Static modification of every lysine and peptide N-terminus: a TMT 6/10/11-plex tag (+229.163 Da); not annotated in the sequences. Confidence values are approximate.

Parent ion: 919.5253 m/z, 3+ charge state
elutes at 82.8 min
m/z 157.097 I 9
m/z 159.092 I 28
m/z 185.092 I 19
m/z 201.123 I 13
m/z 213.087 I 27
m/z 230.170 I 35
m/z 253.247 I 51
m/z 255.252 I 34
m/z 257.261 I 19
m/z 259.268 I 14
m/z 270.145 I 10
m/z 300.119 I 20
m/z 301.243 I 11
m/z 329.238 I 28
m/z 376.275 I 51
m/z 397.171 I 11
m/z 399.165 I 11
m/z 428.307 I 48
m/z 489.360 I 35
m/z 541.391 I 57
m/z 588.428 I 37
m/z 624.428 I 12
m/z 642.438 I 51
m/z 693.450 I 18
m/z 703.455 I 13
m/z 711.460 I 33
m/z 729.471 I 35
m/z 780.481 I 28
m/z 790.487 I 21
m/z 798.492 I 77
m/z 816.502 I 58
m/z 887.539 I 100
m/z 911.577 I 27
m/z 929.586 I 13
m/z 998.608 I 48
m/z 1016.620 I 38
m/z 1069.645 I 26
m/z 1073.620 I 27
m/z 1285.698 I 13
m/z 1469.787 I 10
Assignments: y1 at 376.275 | y2 at 489.360 | y3 at 588.428 | y4 at 703.455 | y5 at 790.487 | y6 at 887.539 | y7 at 1073.620 | y9 at 1285.698 | y11 at 1469.787 | b1 at 329.238 | b2 at 428.307 | b3 at 541.391 | b4 at 642.438 | b5 at 729.471 | b6 at 816.502 | b7 at 929.586 | b8 at 1016.620 | b4-H2O at 624.428 | b5-H2O at 711.460 | b6-H2O at 798.492 | b7-H2O at 911.577 | b8-H2O at 998.608 | b9-H2O at 1069.645 | a1 at 301.243 | PS-CO internal at 157.097 | PS internal at 185.092 | SI internal at 201.123 | PD internal at 213.087 | SPD internal at 300.119 | PSPD internal at 397.171 | PDW internal at 399.165 | Imm-W at 159.092 | cleaved tag at 230.170
Putative peptide: VVITSSISAVTPSPDWPSDVIK
Match confidence: firm, 99%
Monoisotopic mass: 2755.5413 Da | Share of listed intensity explained: 86% | Backbone bonds with an ion: 17 of 21 | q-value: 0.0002 | Protein: NAD-dependent epimerase/dehydratase domain-containing protein (KIW84_063590, A0A9D4W9Y0) | Neutral mass: 2755.554 Da

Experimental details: Source organism: Lathyrus oleraceus subsp. oleraceus. The sample: material: seed protein isolate. Peptides were generated by digestion with trypsin. The measurements were made on Q Exactive.